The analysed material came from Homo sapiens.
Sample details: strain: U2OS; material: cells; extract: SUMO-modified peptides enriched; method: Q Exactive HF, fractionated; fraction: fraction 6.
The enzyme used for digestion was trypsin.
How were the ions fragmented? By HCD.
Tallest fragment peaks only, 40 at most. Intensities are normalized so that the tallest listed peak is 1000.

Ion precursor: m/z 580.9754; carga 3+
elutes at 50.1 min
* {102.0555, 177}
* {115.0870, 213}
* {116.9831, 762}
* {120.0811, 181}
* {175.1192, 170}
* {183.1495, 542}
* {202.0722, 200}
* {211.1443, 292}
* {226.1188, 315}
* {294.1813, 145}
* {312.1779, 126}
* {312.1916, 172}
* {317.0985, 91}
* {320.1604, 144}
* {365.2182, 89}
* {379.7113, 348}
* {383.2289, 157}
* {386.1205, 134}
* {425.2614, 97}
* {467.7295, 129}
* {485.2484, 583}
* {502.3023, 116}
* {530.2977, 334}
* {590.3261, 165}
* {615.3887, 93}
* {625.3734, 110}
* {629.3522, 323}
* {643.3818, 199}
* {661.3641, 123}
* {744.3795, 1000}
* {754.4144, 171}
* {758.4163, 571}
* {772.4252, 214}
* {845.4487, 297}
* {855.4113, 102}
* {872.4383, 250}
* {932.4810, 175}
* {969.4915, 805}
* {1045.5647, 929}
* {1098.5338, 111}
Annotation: 102.06 [immonium E]; 120.08 [immonium F]; 175.12 [y1]; 183.15 [a2]; 211.14 [b2]; 226.12 [PQ internal]; 294.18 [b3-H2O]; 312.18 [y2]; 312.19 [b3]; 320.16 [TAF internal]; 365.22 [b4-H2O]; 383.23 [b4]; 425.26 [y3]; 485.25 [y8²⁺]; 502.30 [a5]; 530.30 [b5]; 615.39 [a6]; 625.37 [b6-H2O]; 629.35 [y5]; 643.38 [b6]; 744.38 [y6]; 754.41 [b7-H2O]; 772.43 [b7]; 855.41 [y7-NH3]; 872.44 [y7]; 969.49 [y8]; 1098.53 [y9]
Hits:
- PLTAFLEPQN[Deamidated]GFLHR: very strong, 99%
Modifications: deamidation on N10 | Matched intensity: 63% | Protein: Ras-responsive element-binding protein 1 (RREB1, Q92766) | Organism: Homo sapiens | Residues whose order the peaks leave open: P1-L2, G11-F12